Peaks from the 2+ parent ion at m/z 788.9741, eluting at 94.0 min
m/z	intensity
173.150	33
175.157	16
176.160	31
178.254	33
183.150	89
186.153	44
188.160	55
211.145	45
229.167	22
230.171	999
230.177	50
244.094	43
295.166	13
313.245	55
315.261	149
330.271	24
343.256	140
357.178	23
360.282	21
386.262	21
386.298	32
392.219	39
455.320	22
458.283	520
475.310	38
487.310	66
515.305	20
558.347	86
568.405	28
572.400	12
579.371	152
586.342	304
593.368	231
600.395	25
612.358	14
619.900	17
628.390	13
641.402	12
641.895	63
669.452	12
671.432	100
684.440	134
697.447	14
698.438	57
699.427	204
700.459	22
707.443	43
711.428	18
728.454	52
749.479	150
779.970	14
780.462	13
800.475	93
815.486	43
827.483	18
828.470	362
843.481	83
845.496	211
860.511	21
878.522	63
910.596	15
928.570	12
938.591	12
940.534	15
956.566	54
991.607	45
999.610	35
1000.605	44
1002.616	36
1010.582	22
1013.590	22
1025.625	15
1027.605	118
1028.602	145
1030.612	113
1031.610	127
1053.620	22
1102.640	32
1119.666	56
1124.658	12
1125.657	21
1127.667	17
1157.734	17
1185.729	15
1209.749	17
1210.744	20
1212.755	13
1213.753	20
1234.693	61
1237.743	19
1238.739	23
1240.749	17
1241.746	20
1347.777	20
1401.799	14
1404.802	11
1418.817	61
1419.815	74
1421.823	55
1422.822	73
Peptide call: [TMT6plex]-IDQLEK[TMT6plex]PIY (confidence 0.99)
Calculated mass: 1575.9278 Da
Matched intensity: 58%
Cleavages seen: 8 of 8
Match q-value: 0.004
From protein: Putative cell wall binding repeat 2-containing protein (Dhaf_4483, B8FWI6)
Species: Desulfitobacterium hafniense
Neutral mass: 1575.934 Da
Termini: one end was not made by the enzyme
Residues the ladder does not order: none
Assignments:
y2	295.166
y3	392.219
y4	749.479
y5	878.522
y6	991.607
y7	1119.666
y8	1234.693
b1	343.256
b2	458.283
b3	586.342
b4	699.427
b5	828.470
b6	1185.729
b6^2	593.368
b7^2	641.895
b8^2	698.438
y5-H2O	860.511
y7-NH3	1102.640
a1	315.261
a3	558.347
a4	671.432
a5	800.475
a6	1157.734
precursor-H2O^2	779.970
precursor-NH3^2	780.462
internal DQL	357.178
internal K[TMT6plex]PI	568.405
internal LEK[TMT6plex]	600.395
internal LEK[TMT6plex]P	697.447
internal QLEK[TMT6plex]	728.454
cleaved tag	230.171

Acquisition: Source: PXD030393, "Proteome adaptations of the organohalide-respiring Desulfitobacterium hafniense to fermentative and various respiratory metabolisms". Sample origin: Desulfitobacterium hafniense DCB-2. The sample: strain: DCB-2; material: cells; extract: OFF-Gel peptide fraction; fraction: 01. Protein cleavage by trypsin. Setup: Orbitrap Fusion Lumos, HCD.